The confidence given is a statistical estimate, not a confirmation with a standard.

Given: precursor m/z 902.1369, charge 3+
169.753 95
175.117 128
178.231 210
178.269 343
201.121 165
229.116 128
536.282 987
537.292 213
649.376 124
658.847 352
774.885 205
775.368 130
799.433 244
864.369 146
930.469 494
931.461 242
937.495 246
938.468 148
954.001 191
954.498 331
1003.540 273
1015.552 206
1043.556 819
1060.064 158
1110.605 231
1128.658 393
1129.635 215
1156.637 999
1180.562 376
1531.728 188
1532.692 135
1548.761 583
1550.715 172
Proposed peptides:
1. LRDTLEAMLLPASLNENSSIPYTR (confidence 0.90)
Mods: none
Measured neutral mass: 2703.389 Da
Residues whose order the peaks leave open: L1-A7, P11-L14, N15-I20, P21-T23
Interpreted peaks: 175.117 is y1, 201.121 is internal SL, 536.282 is y4, 774.885 is y14 2+, 799.433 is b7, 930.469 is b8, 1015.552 is a9, 1043.556 is b9, 1156.637 is b10, 1180.562 is y10, 1531.728 is y14-NH3, 1548.761 is y14

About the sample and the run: The sample: organism: Saccharomyces cerevisiae. Enzyme used for proteolysis: trypsin. The fragments were produced by HCD.